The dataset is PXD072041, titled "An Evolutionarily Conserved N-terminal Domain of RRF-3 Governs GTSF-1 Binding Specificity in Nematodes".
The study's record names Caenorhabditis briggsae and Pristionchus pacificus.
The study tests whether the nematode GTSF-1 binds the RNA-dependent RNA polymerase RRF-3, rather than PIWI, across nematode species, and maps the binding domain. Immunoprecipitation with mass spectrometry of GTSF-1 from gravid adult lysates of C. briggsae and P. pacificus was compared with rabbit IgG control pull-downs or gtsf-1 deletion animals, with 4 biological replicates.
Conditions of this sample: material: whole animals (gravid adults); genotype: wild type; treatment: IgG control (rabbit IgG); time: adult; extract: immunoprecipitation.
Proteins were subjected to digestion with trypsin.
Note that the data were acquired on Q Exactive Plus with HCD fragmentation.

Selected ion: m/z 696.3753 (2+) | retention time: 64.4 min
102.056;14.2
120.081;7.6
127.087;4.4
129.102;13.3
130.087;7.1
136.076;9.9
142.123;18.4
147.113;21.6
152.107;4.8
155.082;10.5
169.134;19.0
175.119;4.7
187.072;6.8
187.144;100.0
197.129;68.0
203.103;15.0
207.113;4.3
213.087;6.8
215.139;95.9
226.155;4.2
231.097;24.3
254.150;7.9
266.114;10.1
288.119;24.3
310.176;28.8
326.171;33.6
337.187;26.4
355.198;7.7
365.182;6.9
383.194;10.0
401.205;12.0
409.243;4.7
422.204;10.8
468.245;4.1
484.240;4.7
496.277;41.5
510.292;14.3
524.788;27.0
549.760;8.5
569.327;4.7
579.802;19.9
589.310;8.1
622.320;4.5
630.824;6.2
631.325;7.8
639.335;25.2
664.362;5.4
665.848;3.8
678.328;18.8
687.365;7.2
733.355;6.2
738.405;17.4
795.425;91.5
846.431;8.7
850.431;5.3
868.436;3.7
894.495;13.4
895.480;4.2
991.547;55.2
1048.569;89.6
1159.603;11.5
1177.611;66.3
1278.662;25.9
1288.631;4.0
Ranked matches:
#1 ITEGPVGVETVYK: secure
Modified residues: none; Molecular formula: C63H102N14O21; Calculated mass: 1390.7344 Da; Error: +1.2 ppm; Backbone bonds with an ion: 12 of 12; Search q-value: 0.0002; Protein: Fibronectin type-III domain-containing protein (WBGene00107389, A0A8R1UDF7); Residues whose order the peaks leave open: none
Fragment ions:
ion	m/z
imm(E)	102.056
internal GP-28	127.087
y1-18	129.102
y1-17	130.087
imm(Y)	136.076
y1	147.113
internal GP	155.082
internal EG	187.072
a2	187.144
b2-18	197.129
internal TE-28	203.103
internal TE-18	213.087
b2	215.139
internal TE	231.097
internal GPV	254.150
internal TEG	288.119
y2	310.176
b3-18	326.171
b4-18	383.194
b4	401.205
y3	409.243
y9^2+	496.277
y4	510.292
y10^2+	524.788
y11^2+	589.310
y12-18^2+	630.824
y12-17^2+	631.325
y5	639.335
precursor-18^2+	687.365
y6	738.405
y7	795.425
y8	894.495
y9	991.547
y10	1048.569
y11-18	1159.603
y11	1177.611
y12	1278.662